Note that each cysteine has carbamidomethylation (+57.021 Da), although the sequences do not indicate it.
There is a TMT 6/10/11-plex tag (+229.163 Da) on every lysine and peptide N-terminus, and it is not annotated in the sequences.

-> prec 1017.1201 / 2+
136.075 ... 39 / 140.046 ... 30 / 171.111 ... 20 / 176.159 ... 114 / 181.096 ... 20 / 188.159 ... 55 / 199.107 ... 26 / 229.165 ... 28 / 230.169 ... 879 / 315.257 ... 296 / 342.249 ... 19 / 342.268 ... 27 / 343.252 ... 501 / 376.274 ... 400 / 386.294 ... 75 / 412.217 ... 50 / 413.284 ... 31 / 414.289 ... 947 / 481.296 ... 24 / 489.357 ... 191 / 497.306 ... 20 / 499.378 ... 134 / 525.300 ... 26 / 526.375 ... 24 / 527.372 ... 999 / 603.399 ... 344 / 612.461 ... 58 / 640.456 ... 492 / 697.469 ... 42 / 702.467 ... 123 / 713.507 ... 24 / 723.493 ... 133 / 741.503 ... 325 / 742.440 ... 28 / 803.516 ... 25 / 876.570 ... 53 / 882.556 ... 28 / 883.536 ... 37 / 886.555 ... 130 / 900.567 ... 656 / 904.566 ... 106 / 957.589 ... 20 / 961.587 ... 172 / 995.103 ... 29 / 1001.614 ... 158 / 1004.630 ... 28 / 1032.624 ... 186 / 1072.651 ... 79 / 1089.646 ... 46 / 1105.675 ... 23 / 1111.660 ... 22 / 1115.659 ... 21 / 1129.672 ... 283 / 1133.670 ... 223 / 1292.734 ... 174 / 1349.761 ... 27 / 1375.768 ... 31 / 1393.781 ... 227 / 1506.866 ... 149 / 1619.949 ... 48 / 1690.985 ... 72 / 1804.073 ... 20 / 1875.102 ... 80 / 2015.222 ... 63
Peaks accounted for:
y1 +K	376.274
y2 +L	489.357
y3 +N	603.399
y4 +V	702.467
y5 +T	803.516
y6 +P	900.567
y7 +T	1001.614
y8 +A	1072.651
y9 +G	1129.672
y10 +Y	1292.734
y11 +T	1393.781
y12 +I	1506.866
y13 +I	1619.949
y14 +A	1690.985
b1 +I	343.252
b2 +A	414.289
b3 +I	527.372
b4 +I	640.456
b5 +T	741.503
b6 +Y	904.566
b7 +G	961.587
b8 +A	1032.624
b9 +T	1133.670
y6-H2O	882.556
y6-NH3	883.536
y9-H2O	1111.660
y11-H2O	1375.768
b5-H2O	723.493
b6-H2O	886.555
b9-H2O	1115.659
a1	315.257
a2	386.294
a3	499.378
a4	612.461
a5	713.507
a6	876.570
a8	1004.630
a9	1105.675
internal TP-CO	171.111
internal TP-H2O	181.096
internal TP	199.107
internal PTVN	412.217
internal PTVNL	525.300
imm(Y)	136.075
tag ion	230.169
Proposed peptide: IAIITYGATPTVNLK
Match confidence: 0.99
Other possibilities: none close
Modified residues: only the fixed ones
Theoretical neutral mass: 2032.2338 Da
Precursor error: -4.0 ppm
Explained intensity: 93%
Measured neutral mass: 2032.226 Da

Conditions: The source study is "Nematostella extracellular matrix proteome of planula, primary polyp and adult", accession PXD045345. The sample was taken from Nematostella vectensis. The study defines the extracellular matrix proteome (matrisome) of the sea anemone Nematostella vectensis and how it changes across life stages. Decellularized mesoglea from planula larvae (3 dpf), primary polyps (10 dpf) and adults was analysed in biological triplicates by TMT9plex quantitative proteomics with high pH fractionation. Experimental condition: material: decellularized mesoglea (extracellular matrix). The digestion used trypsin. Instrument of acquisition: Q Exactive.